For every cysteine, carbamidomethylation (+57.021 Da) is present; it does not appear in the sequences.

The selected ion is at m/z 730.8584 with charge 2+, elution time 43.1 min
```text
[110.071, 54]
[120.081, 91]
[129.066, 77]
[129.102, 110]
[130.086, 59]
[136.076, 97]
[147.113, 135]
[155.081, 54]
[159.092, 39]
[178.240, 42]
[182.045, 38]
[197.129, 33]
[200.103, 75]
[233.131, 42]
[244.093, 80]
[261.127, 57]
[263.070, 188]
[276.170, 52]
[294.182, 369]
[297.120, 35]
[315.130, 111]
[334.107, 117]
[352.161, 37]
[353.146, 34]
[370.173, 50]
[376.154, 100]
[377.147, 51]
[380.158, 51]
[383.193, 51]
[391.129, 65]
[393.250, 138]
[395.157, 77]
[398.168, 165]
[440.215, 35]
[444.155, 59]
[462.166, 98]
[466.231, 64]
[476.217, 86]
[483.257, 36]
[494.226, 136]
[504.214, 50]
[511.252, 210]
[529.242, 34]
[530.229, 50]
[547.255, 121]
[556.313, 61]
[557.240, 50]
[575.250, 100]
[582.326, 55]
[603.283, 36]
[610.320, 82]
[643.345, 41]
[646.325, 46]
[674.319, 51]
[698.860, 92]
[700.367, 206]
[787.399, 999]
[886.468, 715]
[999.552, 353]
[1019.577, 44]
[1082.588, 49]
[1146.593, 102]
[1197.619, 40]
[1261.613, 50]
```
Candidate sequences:
1) AGADM[+15.9949]LVSGSYVFK (very strong, 99%)
Formula: C65H101N15O21S
Calculated mass: 1459.7017 Da
Error: +0.4 ppm
Protein: Ribulose-phosphate 3-epimerase (rpe, A0A2D3L4B5)
Location: 189-202
Taxon: Prevotella intermedia
Precursor neutral mass: 1459.702 Da
Stretches of unproven order: A1-G2
Fragment ions: {"147.113": "y1", "294.182": "y2", "393.250": "y3", "556.313": "y4", "643.345": "y5", "700.367": "y6", "787.399": "y7", "886.468": "y8", "999.552": "y9", "1146.593": "y10", "1261.613": "y11", "129.066": "b2", "200.103": "b3", "315.130": "b4", "462.166": "b5", "575.250": "b6", "674.319": "b7", "129.102": "y1-H2O", "130.086": "y1-NH3", "276.170": "y2-H2O", "1082.588": "y10-CH4SO", "1197.619": "y11-CH4SO", "297.120": "b4-H2O", "398.168": "b5-CH4SO", "444.155": "b5-H2O", "511.252": "b6-CH4SO", "557.240": "b6-H2O", "610.320": "b7-CH4SO", "547.255": "a6", "646.325": "a7", "698.860": "prec-CH4SO++", "233.131": "internal M[+15.9949]L-CO", "244.093": "internal GAD", "261.127": "internal M[+15.9949]L", "263.070": "internal DM[+15.9949]", "334.107": "internal ADM[+15.9949]", "376.154": "internal DM[+15.9949]L", "391.129": "internal GADM[+15.9949]", "395.157": "internal SGSY", "120.081": "imm F", "136.076": "imm Y"}

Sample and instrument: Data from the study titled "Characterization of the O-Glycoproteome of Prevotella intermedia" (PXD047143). The biological source of the sample is Prevotella intermedia ATCC 25611 = DSM 20706. Recorded for this sample: strain: ATCC 25611. The peptides result from digestion with trypsin. Mass spectrometer Orbitrap Fusion Lumos, fragmentation HCD.